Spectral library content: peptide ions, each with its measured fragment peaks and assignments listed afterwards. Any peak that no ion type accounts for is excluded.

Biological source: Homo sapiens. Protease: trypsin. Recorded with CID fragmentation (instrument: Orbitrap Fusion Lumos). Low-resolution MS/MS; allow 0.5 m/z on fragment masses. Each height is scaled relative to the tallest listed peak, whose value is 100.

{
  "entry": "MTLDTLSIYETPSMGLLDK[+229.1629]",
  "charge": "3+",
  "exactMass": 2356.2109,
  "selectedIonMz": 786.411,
  "mz": [376.27, 491.34, 492.37, 545.46, 595.82, 604.38, 605.36, 660.64, 675.39, 676.46, 733.12, 742.14, 744.41, 762.27, 774.52, 775.41, 842.11, 857.47, 858.39, 868.62, 875.45, 876.45, 877.72, 934.27, 992.53, 993.52, 1020.58, 1038.55, 1039.57, 1167.57, 1168.54, 1268.64, 1269.63],
  "intensity": [24.8, 50.7, 9.8, 26.6, 19.4, 31.2, 10.8, 12.2, 7.5, 3.7, 9.9, 100.0, 4.0, 3.7, 11.4, 4.6, 17.2, 27.9, 11.1, 11.8, 29.1, 19.9, 25.2, 25.7, 11.7, 5.6, 3.5, 6.3, 4.9, 7.3, 6.3, 5.2, 3.6],
  "ann": ["y1", "y2", "y2 iso1", "y8++", "y9++", "y3", "y3 iso1", "y10++", "b6", "b6 iso1", "y11-H2O++", "y11++", "b7-H2O", "b7", "y5", "y5 iso1", "y13++", "b8-H2O", "b8-H2O iso1", "b16-H2O++", "b8", "b8 iso1", "b16++", "b17++", "y7", "y7 iso1", "b9-H2O", "b9", "b9 iso1", "b10", "b10 iso1", "b11", "b11 iso1"]
}
Estimated probability: 0.99

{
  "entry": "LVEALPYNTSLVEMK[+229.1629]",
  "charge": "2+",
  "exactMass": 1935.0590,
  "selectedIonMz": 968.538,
  "mz": [376.29, 413.18, 498.27, 507.27, 526.29, 527.32, 636.35, 637.34, 705.96, 735.44, 762.42, 848.50, 849.52, 935.60, 1036.60, 1088.64, 1150.74, 1300.76, 1313.69, 1392.76, 1393.79, 1410.81, 1411.87, 1560.76],
  "intensity": [6.2, 5.5, 4.0, 3.6, 15.7, 3.5, 13.6, 3.3, 17.8, 9.8, 7.4, 4.1, 2.9, 6.4, 3.5, 3.2, 4.4, 5.4, 4.3, 3.2, 5.1, 100.0, 23.6, 4.1],
  "ann": ["y1", "b4", "a5", "y2", "b5", "b5 iso1", "y3", "y3 iso1", "y10++", "y4", "y11++", "y5", "y5 iso1", "y6", "y7", "b10", "y8", "b12", "y9", "y10-H2O", "y10-NH3", "y10", "y10 iso1", "b14"]
}
Estimated probability: 0.99

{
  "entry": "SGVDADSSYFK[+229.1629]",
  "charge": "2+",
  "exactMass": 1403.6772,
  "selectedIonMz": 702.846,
  "mz": [244.03, 341.10, 359.09, 376.23, 377.22, 412.18, 430.11, 523.33, 524.25, 527.16, 545.17, 546.23, 581.25, 614.11, 630.86, 632.19, 686.35, 687.40, 693.87, 719.20, 773.43, 774.43, 860.42, 861.44, 864.25, 865.23, 882.29, 883.32, 957.41, 975.48, 976.50, 1011.41, 1012.38, 1029.39, 1030.37, 1046.54, 1047.50, 1161.53],
  "intensity": [4.4, 3.1, 9.8, 51.6, 2.8, 6.4, 9.6, 100.0, 13.5, 4.0, 19.6, 5.0, 7.0, 4.2, 3.4, 15.0, 38.9, 4.2, 28.7, 10.8, 35.0, 7.2, 37.3, 7.0, 22.8, 5.3, 19.6, 7.2, 3.3, 38.2, 11.1, 9.0, 3.0, 19.3, 2.5, 13.7, 3.7, 7.5],
  "ann": ["b3", "b4-H2O", "b4", "y1", "y1 iso1", "b5-H2O", "b5", "y2", "y2 iso1", "b6-H2O", "b6", "b6 iso1", "y8++", "b7-H2O", "y9++", "b7", "y3", "y3 iso1", "precursor-H2O++", "b8", "y4", "y4 iso1", "y5", "y5 iso1", "b9-H2O", "b9-H2O iso1", "b9", "b9 iso1", "y6-H2O", "y6", "y6 iso1", "b10-H2O", "b10-H2O iso1", "b10", "b10 iso1", "y7", "y7 iso1", "y8"]
}
Estimated probability: 0.99